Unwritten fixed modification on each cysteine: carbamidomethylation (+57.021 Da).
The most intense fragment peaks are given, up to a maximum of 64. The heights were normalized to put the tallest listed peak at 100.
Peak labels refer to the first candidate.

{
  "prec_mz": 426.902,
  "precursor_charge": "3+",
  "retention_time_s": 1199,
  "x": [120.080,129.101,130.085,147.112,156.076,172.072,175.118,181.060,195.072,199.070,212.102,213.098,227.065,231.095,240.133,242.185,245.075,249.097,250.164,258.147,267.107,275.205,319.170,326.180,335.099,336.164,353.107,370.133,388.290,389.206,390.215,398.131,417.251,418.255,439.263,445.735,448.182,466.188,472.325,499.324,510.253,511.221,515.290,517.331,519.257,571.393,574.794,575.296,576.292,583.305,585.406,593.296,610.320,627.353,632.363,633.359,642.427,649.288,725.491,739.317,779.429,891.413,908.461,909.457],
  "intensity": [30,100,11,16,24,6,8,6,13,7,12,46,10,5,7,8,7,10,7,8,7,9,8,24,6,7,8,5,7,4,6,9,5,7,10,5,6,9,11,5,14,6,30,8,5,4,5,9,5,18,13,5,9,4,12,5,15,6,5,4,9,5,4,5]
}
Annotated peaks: 147.112 (y1+ +K) | 275.205 (y2+ +K) | 388.290 (y3+ +L) | 517.331 (y4+ +E) | 632.363 (y5+ +D) | 779.429 (y6+ +F) | 390.215 (y6++) | 908.461 (y7+ +E) | 519.257 (y8++ +E) | 583.305 (y9++ +K) | 389.206 (y9+++) | 242.185 (b2+ +LK) | 891.413 (b7+) | 129.101 (y1-H2O+) | 130.085 (y1-NH3+) | 499.324 (y4-H2O+) | 250.164 (y4-H2O++) | 445.735 (y7-H2O++) | 510.253 (y8-H2O++) | 574.794 (y9-NH3++) | 120.080 (Imm-F)
Suggested sequence: LKEEFDELKK
Confidence: 0.99
Modifications: none
Explained intensity: 41%
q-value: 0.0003
Taxon: Caenorhabditis elegans
Measured neutral mass: 1277.684 Da
Order not fixed by the main ion series: none

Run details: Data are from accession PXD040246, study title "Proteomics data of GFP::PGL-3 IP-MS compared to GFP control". The sample analysed here came from Caenorhabditis elegans. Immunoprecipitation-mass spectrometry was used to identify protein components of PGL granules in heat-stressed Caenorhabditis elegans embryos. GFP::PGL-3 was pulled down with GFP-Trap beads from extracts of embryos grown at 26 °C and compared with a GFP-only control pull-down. Digestion protease: trypsin. Fragmentation was carried out by HCD, with Orbitrap Exploris 480 as the instrument.